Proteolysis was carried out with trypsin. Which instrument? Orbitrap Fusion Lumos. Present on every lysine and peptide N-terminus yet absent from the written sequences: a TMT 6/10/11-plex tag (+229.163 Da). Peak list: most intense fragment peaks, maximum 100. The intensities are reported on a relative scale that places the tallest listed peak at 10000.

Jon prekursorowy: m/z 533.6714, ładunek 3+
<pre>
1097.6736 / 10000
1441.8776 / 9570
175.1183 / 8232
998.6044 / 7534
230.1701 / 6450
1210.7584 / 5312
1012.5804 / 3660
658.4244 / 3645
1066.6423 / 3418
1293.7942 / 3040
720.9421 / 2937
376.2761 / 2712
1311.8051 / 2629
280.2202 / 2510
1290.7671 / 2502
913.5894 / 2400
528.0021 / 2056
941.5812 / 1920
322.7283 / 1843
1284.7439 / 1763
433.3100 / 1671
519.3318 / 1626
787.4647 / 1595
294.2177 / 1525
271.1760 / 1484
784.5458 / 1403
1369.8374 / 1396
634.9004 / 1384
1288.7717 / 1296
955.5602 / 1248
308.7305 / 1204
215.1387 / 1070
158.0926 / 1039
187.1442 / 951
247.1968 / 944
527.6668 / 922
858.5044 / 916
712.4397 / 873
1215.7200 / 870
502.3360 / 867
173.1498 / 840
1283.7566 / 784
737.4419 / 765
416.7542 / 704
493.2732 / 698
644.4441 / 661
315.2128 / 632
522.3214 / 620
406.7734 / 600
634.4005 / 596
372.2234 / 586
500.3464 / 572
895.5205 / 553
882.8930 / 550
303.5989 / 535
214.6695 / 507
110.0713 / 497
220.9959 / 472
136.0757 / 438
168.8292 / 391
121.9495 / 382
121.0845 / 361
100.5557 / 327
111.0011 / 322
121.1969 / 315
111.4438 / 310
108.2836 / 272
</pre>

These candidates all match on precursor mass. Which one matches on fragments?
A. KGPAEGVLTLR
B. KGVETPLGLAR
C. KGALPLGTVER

Answer A: KGPAEGVLTLR.

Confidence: 0.99
Peak assignments: y1 175.1183; y4 502.3360; y6 658.4244; y7 787.4647; y8 858.5044; y9 955.5602; y10 1012.5804; b1(2+) 294.2177; b2 644.4441; b2(2+) 322.7283; b4(2+) 406.7734; b5 941.5812; b6 998.6044; b7 1097.6736; b8 1210.7584; b9 1311.8051; y1-NH3 158.0926; y2-NH3 271.1760; y3-NH3 372.2234; b9-H2O 1293.7942; a5 913.5894; precursor-H2O(3+) 527.6668; internal-LT-CO 187.1442; internal-LT 215.1387; intact tag 230.1701